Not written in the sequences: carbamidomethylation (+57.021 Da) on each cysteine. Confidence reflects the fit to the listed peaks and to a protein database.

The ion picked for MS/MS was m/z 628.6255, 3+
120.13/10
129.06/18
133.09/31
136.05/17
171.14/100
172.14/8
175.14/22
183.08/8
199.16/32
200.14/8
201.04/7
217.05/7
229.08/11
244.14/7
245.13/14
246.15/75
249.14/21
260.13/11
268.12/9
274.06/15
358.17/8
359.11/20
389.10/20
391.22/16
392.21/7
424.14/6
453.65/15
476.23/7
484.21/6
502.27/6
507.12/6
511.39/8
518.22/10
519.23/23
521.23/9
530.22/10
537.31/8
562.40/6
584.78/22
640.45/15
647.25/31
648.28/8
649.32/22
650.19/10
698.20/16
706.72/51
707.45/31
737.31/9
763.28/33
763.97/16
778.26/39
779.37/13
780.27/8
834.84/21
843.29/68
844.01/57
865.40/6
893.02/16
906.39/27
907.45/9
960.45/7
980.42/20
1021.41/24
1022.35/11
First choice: VVCIDEFDKMQQTDR, probability 99%
Theoretical neutral mass: 1882.8553 Da; Mass error: -0.4 ppm; Bond coverage: 13 of 14; Residues the ladder does not order: T13-D14
Peak assignments:
120.13/10 (Imm-F)
129.06/18 (?)
133.09/31 (?)
136.05/17 (?)
171.14/100 (a2)
172.14/8 (?)
175.14/22 (y1)
183.08/8 (?)
199.16/32 (b2)
200.14/8 (?)
201.04/7 (?)
217.05/7 (?)
229.08/11 (?)
244.14/7 (?)
245.13/14 (?)
246.15/75 (?)
249.14/21 (?)
260.13/11 (y4^2)
268.12/9 (?)
274.06/15 (?)
358.17/8 (?)
359.11/20 (b3)
389.10/20 (?)
391.22/16 (y3)
392.21/7 (?)
424.14/6 (?)
453.65/15 (y7^2)
476.23/7 (?)
484.21/6 (?)
502.27/6 (?)
507.12/6 (?)
511.39/8 (y8^2)
518.22/10 (?)
519.23/23 (y4)
521.23/9 (?)
530.22/10 (?)
537.31/8 (?)
562.40/6 (?)
584.78/22 (y9^2)
640.45/15 (?)
647.25/31 (y5)
648.28/8 (y5 M+1)
649.32/22 (y10^2)
650.19/10 (?)
698.20/16 (?)
706.72/51 (y11^2)
707.45/31 (?)
737.31/9 (?)
763.28/33 (y12^2)
763.97/16 (?)
778.26/39 (y6)
779.37/13 (y6 M+1)
780.27/8 (?)
834.84/21 (?)
843.29/68 (y13^2)
844.01/57 (?)
865.40/6 (?)
893.02/16 (y14^2)
906.39/27 (y7)
907.45/9 (y7 M+1)
960.45/7 (b8-H2O)
980.42/20 (?)
1021.41/24 (y8)
1022.35/11 (y8 M+1)

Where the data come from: Sampled organism(s): Plasmodium berghei anka. Sample conditions: strain: ANKA. MS2 resolution: low (0.5 m/z tolerance).